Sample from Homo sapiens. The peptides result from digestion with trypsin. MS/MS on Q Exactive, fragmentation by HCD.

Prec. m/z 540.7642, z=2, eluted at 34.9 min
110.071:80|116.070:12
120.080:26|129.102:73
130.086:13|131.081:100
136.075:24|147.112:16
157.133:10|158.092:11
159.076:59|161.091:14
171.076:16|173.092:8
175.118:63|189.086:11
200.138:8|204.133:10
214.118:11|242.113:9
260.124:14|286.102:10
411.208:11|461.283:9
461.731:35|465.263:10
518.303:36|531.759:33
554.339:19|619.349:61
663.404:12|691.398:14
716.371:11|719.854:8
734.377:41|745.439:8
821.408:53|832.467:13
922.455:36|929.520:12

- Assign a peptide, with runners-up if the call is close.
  {"SATSDTGSAKR": "near certain, 99%"}

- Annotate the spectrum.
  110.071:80 ?|116.070:12 ?
120.080:26 ?|129.102:73 ?
130.086:13 ?|131.081:100 a2
136.075:24 ?|147.112:16 ?
157.133:10 ?|158.092:11 y1-NH3
159.076:59 b2|161.091:14 TS-CO internal
171.076:16 TS-H2O internal|173.092:8 AT internal
175.118:63 y1|189.086:11 TS internal
200.138:8 AK internal|204.133:10 ?
214.118:11 ?|242.113:9 b3-H2O
260.124:14 b3|286.102:10 ?
411.208:11 y8²⁺|461.283:9 y4
461.731:35 y9²⁺|465.263:10 ?
518.303:36 y5|531.759:33 prec-H2O²⁺
554.339:19 ?|619.349:61 y6
663.404:12 ?|691.398:14 ?
716.371:11 y7-H2O|719.854:8 ?
734.377:41 y7|745.439:8 ?
821.408:53 y8|832.467:13 ?
922.455:36 y9|929.520:12 ?

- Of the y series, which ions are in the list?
  y1, y4, y5, y6, y7, y8 and y9.

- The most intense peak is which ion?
  Assignment for m/z 131.081: a2, i.e. the first 2 residues (SA), charge 1+, minus CO.

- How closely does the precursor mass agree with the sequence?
  From the calculated m/z, 540.7676, an error of -6.4 ppm follows.